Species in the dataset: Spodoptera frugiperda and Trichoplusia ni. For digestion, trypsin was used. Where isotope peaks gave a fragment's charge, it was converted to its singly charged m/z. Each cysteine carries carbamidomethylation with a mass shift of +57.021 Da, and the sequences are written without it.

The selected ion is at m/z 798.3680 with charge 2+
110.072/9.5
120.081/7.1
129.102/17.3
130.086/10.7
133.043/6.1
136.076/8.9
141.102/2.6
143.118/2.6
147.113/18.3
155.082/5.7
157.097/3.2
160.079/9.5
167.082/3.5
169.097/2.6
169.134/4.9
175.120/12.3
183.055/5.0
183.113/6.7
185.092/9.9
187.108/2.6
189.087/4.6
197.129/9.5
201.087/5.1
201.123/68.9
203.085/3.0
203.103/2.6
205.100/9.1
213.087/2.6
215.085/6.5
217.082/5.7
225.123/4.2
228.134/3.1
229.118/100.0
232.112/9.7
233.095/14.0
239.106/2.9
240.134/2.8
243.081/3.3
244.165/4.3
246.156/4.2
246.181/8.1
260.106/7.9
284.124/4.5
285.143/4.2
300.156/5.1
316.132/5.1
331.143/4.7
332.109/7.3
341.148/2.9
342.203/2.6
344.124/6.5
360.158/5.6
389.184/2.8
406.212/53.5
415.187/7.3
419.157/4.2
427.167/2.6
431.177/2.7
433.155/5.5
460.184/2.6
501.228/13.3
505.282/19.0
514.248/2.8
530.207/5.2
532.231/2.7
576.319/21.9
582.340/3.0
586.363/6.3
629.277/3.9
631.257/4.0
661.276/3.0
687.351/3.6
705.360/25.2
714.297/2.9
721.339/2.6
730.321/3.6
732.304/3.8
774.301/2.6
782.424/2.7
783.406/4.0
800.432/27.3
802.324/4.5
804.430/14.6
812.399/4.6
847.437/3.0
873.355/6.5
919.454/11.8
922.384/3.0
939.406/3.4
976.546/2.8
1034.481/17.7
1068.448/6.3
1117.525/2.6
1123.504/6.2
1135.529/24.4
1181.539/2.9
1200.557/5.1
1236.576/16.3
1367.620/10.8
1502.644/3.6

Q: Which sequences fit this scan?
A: VEMTTDDVEAVCVK (firm, 99%)

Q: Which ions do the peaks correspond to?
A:
147.113 y1
246.181 y2
406.212 y3
505.282 y4
576.319 y5
705.360 y6
804.430 y7
919.454 y8
1034.481 y9
1135.529 y10
1236.576 y11
1367.620 y12
229.118 b2
360.158 b3
129.102 y1-H2O
130.086 y1-NH3
389.184 y3-NH3
687.351 y6-H2O
1117.525 y10-H2O
774.301 b7-H2O
201.123 a2
185.092 int. TT-H2O
189.087 int. TD-CO
201.087 int. EA
203.103 int. TT
205.100 int. MT-CO
215.085 int. MT-H2O
217.082 int. TD
232.112 int. VC-CO
233.095 int. MT
260.106 int. VC
300.156 int. VEA
331.143 int. AVC
332.109 int. TDD
431.177 int. TDDV
433.155 int. TTDD
460.184 int. EAVC
133.043 imm C(cam)